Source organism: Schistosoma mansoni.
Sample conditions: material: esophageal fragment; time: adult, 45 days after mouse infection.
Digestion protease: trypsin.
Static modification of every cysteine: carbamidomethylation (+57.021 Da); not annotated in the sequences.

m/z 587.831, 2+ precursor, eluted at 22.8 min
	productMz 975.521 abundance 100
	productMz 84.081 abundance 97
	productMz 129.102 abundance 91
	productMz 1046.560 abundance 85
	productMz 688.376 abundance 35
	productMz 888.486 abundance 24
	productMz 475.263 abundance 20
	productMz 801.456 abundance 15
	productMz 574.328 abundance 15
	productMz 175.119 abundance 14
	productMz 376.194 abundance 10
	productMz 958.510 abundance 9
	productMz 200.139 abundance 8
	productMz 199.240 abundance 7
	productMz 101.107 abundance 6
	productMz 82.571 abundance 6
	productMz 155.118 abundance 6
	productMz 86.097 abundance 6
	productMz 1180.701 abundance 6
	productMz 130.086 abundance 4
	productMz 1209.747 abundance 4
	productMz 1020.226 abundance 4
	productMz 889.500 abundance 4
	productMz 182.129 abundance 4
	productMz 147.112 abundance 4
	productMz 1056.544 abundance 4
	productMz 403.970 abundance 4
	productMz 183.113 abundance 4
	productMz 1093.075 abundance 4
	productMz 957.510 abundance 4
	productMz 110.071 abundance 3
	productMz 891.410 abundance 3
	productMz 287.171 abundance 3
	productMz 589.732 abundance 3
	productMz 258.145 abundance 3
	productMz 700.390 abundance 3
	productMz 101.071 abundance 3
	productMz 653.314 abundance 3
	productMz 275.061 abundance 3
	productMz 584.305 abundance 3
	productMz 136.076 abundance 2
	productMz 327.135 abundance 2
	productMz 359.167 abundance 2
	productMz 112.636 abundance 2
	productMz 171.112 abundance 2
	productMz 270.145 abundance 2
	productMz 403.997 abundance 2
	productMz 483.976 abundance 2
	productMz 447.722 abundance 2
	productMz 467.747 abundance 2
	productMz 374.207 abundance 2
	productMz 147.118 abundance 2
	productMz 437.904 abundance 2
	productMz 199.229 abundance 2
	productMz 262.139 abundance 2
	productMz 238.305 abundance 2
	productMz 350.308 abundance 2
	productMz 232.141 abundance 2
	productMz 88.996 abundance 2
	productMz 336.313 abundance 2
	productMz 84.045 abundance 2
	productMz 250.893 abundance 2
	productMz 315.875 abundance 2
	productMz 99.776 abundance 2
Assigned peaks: 175.119 y1, 376.194 y3, 475.263 y4, 574.328 y5, 688.376 y6, 801.456 y7, 888.486 y8, 975.521 y9, 1046.560 y10, 200.139 b2, 287.171 b3, 374.207 b4, 359.167 y3-NH3, 957.510 y9-H2O, 182.129 b2-H2O, 183.113 b2-NH3, 270.145 b3-NH3, 584.305 b6-NH3, 101.107 a1, 84.081 K-NH3 immonium, 86.097 L/I immonium
Ranking: {"KASSLNVVSNR": "99%"}
PTMs: none; Theoretical neutral mass: 1173.6466 Da; Intensity explained: 67%; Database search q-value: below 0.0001; Source protein: Erythrocyte membrane protein, putative (A0A5K4F7L8); Protein positions: 676-686